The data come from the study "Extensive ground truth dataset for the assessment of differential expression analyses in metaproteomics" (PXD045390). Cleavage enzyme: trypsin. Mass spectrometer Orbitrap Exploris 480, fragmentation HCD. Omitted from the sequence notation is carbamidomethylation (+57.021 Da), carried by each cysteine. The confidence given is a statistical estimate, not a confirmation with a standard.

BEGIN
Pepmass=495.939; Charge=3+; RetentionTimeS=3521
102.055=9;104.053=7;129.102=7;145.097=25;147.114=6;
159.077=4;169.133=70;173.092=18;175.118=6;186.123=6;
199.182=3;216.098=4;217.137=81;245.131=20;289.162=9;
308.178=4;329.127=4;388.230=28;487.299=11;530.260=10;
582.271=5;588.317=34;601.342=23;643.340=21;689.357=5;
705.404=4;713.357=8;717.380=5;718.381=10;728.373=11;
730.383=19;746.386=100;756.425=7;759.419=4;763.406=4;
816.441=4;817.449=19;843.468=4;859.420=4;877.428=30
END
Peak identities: immonium E at 102.06; y1 at 175.12; y2 at 289.16; y3 at 388.23; y4 at 487.30; b5 at 530.26; y5 at 601.34; b6 at 643.34; y6-NH3 at 713.36; y6 at 730.38; b7 at 756.43; y7 at 843.47
What it could be:
1. SGKQELLENVVNR (confidence 0.99)
PTMs: none
Elemental formula: C62H108N20O22
Monoisotopic mass: 1484.7947 Da